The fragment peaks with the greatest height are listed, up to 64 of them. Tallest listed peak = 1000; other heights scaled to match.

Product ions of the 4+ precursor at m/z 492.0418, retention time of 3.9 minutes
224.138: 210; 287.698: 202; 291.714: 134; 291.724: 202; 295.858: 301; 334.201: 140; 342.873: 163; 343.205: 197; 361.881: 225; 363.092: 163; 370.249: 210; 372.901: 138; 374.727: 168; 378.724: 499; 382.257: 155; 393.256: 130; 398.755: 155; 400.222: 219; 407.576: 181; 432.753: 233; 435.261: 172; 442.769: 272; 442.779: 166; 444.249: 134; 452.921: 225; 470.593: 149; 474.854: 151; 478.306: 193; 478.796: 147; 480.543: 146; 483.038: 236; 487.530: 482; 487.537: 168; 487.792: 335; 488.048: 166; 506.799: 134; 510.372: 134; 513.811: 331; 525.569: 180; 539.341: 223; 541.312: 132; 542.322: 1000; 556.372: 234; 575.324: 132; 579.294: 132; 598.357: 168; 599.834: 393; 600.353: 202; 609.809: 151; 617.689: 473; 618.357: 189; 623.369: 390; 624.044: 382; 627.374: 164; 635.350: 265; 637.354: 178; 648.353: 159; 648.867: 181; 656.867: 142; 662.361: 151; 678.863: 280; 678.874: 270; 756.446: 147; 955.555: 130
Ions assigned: y4 (556.372) | y5²⁺ (343.205) | y6 (756.446) | y6²⁺ (378.724) | y7²⁺ (442.779) | y9²⁺ (513.811) | y9³⁺ (342.873) | y10²⁺ (542.322) | y10³⁺ (361.881) | y11²⁺ (599.834) | y11³⁺ (400.222) | y12²⁺ (635.350) | y13²⁺ (678.874) | y13³⁺ (452.921) | y17³⁺ (623.369) | b3 (382.257) | b11²⁺ (541.312) | b14³⁺ (470.593) | y4-NH3 (539.341) | y5-H2O²⁺ (334.201) | b8-H2O²⁺ (432.753) | p-H2O⁴⁺ (487.537) | p-NH3⁴⁺ (487.792) | p-NH3⁴⁺ 13C (488.048)
Hits:
* PKRKVSADGAAKAEPKRR (prob. 99%)
Mods: none; Chemical formula: C83H149N31O24; Theoretical neutral mass: 1964.1392 Da; Mass error: -0.5 ppm; Intensity explained: 45%; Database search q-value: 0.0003; Protein match: Non-histone chromosomal protein HMG-14 (Hmgn1, P18608); Organism: Mus musculus; Precursor neutral mass: 1964.138 Da; Order not shown by the fragments: K2-R3, K4-V5, P15-R18

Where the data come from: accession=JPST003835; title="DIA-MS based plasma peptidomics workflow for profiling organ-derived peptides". Taxonomy: Mus musculus. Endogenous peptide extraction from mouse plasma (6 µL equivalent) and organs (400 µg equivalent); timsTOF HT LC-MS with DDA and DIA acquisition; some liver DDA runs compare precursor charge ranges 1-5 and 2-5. Conditions of this sample: material: muscle; extract: endogenous peptide extract. Peptides analyzed as is, no protease digest. Acquisition was done on timsTOF HT.